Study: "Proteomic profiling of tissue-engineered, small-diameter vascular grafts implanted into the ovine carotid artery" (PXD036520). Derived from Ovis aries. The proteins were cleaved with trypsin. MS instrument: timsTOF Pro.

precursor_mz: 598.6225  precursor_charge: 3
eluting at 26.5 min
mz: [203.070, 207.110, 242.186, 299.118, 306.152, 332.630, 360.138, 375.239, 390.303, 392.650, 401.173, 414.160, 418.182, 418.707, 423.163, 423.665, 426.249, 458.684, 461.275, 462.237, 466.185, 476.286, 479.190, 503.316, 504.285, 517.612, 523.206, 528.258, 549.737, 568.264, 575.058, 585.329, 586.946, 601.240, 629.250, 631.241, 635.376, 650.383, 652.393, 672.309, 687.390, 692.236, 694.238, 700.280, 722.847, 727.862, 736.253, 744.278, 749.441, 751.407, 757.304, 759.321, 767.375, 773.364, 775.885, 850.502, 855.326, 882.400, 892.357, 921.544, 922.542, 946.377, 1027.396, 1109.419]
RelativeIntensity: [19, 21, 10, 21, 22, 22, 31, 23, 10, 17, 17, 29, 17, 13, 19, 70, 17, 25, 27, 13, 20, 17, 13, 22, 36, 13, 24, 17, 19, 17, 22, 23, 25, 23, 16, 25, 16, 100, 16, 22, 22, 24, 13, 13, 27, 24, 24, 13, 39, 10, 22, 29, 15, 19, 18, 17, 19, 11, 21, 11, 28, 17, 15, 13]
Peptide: EDPHAC(cam)YATVFDKLK (confidence 90%)
Modified residues: carbamidomethylation on C6
Theoretical neutral mass: 1792.8454 Da
Cleavages seen: 6 of 14
Neutral mass: 1792.846 Da
Order taken from the database: E1-H4, A5-Y7, D12-K15
Peak identities:
650.383 y5
749.441 y6
504.285 FDKL internal
759.321 b13-NH3++
461.275 y8++
692.236 b6-H2O
523.206 b9++
375.239 y6++
503.316 y4
466.185 PHAC(cam) internal
855.326 b7-H2O
850.502 y7
629.250 PHAC(cam)Y internal
1027.396 b9-H2O
479.190 b4
921.544 y8
242.186 y2-H2O